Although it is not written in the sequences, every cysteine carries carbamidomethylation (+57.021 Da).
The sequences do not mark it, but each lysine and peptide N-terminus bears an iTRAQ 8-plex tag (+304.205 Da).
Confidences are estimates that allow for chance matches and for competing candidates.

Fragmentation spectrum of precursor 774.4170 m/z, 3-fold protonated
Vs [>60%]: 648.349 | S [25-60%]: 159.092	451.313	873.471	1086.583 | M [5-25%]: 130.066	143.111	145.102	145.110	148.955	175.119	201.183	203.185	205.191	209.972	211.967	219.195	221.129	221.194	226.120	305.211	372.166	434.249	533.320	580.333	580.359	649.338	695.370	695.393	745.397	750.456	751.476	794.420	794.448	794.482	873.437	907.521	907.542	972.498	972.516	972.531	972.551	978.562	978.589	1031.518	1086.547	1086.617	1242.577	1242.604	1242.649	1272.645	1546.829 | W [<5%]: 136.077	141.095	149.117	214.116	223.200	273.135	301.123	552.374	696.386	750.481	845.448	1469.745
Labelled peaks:
451.313: y1
580.359: y2
695.393: y3
794.448: y4
907.542: y5
978.589: y6
434.249: b1
533.320: b2
648.349: b3
745.397: b4
873.471: b5
972.531: b6
1086.583: b7
1272.645: b8
214.116: internal VN
226.120: internal PQ
372.166: internal NWA
159.092: imm. W
305.211: tag ion
Leading candidate: EVDPQVNWAALVDEK, 99%
PTMs: only the fixed ones | Elemental formula: C90[13C]14H165N25[15N]2O32 | Bonds covered: 14 of 14 | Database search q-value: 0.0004 | Source protein: Periplakin (PPL, A0ABI7WEE3) | Location: 147-161

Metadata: Sampled organism(s): Felis catus. The enzyme used for digestion was trypsin. The instrument in this experiment was TripleTOF 5600.